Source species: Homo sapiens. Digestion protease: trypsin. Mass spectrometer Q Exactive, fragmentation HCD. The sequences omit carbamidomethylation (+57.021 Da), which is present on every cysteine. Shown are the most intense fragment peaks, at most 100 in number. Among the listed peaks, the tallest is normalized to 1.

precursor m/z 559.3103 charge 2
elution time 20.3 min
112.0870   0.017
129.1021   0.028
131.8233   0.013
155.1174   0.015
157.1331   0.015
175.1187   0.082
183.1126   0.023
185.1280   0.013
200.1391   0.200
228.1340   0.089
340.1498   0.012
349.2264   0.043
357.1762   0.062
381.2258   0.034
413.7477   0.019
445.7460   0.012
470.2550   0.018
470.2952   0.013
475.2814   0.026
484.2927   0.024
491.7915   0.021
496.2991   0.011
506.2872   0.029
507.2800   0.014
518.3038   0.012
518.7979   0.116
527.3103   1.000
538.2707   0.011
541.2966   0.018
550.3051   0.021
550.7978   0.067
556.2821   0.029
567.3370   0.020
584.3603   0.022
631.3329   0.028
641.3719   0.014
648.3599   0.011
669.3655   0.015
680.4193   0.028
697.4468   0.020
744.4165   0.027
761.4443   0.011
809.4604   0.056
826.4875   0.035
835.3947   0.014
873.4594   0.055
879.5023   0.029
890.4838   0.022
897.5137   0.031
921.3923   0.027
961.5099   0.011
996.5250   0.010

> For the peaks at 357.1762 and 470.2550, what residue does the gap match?
For a gap of 113.0788, the match is leucine or isoleucine (L/I), with residue mass 113.0841.

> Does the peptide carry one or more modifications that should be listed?
Yes. On the peptide: oxidation on M7.

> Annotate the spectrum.
m/z 112.0870: immonium R-NH3
m/z 175.1187: y1
m/z 200.1391: a2
m/z 228.1340: b2
m/z 340.1498: b3-NH3
m/z 349.2264: y6-CH4SO++
m/z 357.1762: b3
m/z 381.2258: y6++
m/z 413.7477: y7-CH4SO++
m/z 445.7460: y7++
m/z 470.2550: b4
m/z 527.3103: prec-CH4SO++
m/z 541.2966: b5
m/z 550.3051: prec-H2O++
m/z 550.7978: prec-NH3++
m/z 584.3603: y5-CH4SO
m/z 631.3329: y5-NH3
m/z 648.3599: y5
m/z 697.4468: y6-CH4SO
m/z 744.4165: y6-NH3
m/z 761.4443: y6
m/z 826.4875: y7-CH4SO
m/z 873.4594: y7-NH3
m/z 879.5023: b8-CH4SO
m/z 890.4838: y7

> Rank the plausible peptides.
* NIELAVM[Oxidation]RR (confidence 99%)

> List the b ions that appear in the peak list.
b2, b3, b4 and b5.